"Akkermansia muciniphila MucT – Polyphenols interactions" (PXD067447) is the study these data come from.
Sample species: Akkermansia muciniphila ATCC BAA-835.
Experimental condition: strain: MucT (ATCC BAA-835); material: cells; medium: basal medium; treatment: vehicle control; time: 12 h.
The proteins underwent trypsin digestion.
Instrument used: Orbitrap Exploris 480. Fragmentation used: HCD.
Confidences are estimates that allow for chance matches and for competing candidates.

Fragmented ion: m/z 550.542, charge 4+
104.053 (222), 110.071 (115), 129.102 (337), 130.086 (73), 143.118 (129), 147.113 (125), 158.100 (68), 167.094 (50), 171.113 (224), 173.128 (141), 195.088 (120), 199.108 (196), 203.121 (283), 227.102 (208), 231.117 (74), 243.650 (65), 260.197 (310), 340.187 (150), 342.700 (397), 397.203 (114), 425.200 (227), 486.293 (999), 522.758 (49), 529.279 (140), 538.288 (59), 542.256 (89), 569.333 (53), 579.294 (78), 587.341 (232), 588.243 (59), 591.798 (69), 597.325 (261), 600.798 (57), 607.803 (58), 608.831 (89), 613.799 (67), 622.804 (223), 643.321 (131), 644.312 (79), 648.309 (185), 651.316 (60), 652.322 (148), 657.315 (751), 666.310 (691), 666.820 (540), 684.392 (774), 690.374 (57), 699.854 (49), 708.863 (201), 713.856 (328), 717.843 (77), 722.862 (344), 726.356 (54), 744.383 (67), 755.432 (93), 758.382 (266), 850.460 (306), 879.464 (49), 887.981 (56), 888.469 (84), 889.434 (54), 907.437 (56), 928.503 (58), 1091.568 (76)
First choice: MVGHYWLRNSSLAPTPELK [confident, 99%]
Elemental formula: C100H155N27O27S; Monoisotopic mass: 2198.1306 Da; Organism: Akkermansia muciniphila; Stretches of unproven order: M1-V2, G3-H4, Y5-S10, S11-L12, P16-E17
Peak identities:
* 104.053 = M immonium
* 110.071 = H immonium
* 129.102 = y1-H2O
* 130.086 = y1-NH3
* 147.113 = y1
* 167.094 = internal GH-CO
* 171.113 = internal PT-CO
* 195.088 = internal GH
* 199.108 = internal PT
* 203.121 = a2
* 227.102 = internal PE
* 231.117 = b2
* 243.650 = y4++
* 260.197 = y2
* 340.187 = internal PEL
* 342.700 = y6++
* 397.203 = a4
* 425.200 = b4
* 486.293 = y4
* 538.288 = internal PTPEL
* 569.333 = y5-H2O
* 587.341 = y5
* 613.799 = b10-H2O++
* 622.804 = b10++
* 657.315 = b11-H2O++
* 684.392 = y6
* 713.856 = b12-H2O++
* 722.862 = b12++
* 755.432 = y7
* 758.382 = b13++
* 879.464 = y15-NH3++
* 887.981 = y15++